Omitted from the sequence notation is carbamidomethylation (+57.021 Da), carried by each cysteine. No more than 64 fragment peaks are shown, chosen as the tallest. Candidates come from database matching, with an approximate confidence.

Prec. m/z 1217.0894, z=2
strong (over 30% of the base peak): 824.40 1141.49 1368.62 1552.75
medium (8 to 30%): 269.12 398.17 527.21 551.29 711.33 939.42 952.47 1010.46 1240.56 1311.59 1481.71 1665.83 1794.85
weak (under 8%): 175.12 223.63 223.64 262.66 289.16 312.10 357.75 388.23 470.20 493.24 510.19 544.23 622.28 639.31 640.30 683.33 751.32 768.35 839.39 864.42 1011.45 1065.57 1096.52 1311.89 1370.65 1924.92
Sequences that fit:
1. LGAPGNEELAIGAVMADGTDYVNR | 99%
Molecular formula: C103H165N29O37S
Calculated monoisotopic mass: 2432.1642 Da
Matched intensity: 91%
Cleavages seen: 16 of 23
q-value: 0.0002
Organism: Nitrososphaera viennensis
Observed mass: 2432.164 Da
Order taken from the database: L1-A3, P4-E7, G18-D20
Peaks accounted for: 175.12: y1; 269.12: internal-PGN; 289.16: y2; 388.23: y3; 398.17: internal-PGNE; 493.24: b6-NH3; 527.21: internal-PGNEE; 551.29: y4; 622.28: b7-NH3; 639.31: b7; 640.30: internal-PGNEEL; 751.32: b8-NH3; 768.35: b8; 824.40: y7; 864.42: b9-NH3; 939.42: y8; 952.47: b10; 1010.46: y9; 1065.57: b11; 1096.52: y21(2+); 1141.49: y10; 1240.56: y11; 1311.59: y12; 1368.62: y13; 1481.71: y14; 1552.75: y15; 1665.83: y16; 1794.85: y17

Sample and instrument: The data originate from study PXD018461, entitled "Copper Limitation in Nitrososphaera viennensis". Species: Nitrososphaera viennensis EN76. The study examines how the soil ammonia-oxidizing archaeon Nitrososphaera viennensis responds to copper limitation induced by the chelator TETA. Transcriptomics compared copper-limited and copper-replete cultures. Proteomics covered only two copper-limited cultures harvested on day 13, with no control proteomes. Sample details: strain: EN76; material: cells; treatment: copper limitation (TETA chelator); time: 13 days; extract: TRIzol protein extract. The proteins were cleaved with trypsin. Instrument of acquisition: Q Exactive Plus. The software merged each recognised isotope cluster into one peak at charge 1.